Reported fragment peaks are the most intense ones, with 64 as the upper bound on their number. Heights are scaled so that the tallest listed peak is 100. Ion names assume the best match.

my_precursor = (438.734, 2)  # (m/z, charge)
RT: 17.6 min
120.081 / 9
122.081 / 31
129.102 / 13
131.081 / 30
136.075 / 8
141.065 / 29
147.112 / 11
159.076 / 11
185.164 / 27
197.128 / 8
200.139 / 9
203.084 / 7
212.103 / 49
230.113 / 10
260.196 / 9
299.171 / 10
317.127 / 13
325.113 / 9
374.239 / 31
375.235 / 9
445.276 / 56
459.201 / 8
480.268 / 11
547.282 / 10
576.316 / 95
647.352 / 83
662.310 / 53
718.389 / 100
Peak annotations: 147.112 y1+, 260.196 y2+, 374.239 y3+, 445.276 y4+, 576.316 y5+, 647.352 y6+, 718.389 y7+, 159.076 b2+, 230.113 b3+, 129.102 y1-H2O+, 141.065 b2-H2O+, 212.103 b3-H2O+, 131.081 a2+, 203.084 int AM, 299.171 int ANL, 317.127 int MAN
Peptide call: GTAAMANLK, confident
Modifications: none; Explained intensity: 74%; Bond coverage: 7 of 8; Precursor neutral mass: 875.453 Da; Stretches of unproven order: G1-T2

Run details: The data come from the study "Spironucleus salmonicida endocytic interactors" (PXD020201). The biological material was derived from Spironucleus salmonicida. The study looks at the endocytic system of Giardia lamblia and related metamonads, including clathrin heavy chain (CHC) and light chain across lineages. For Spironucleus salmonicida, HA-tagged CHC interactors were identified by native (non-cross-linked) co-immunoprecipitation, with co-IPs from non-transgenic wild-type parasites as controls. Sample details: extract: native anti-HA co-immunoprecipitation eluate. The enzyme used for digestion was trypsin. Instrument = Orbitrap Fusion Lumos.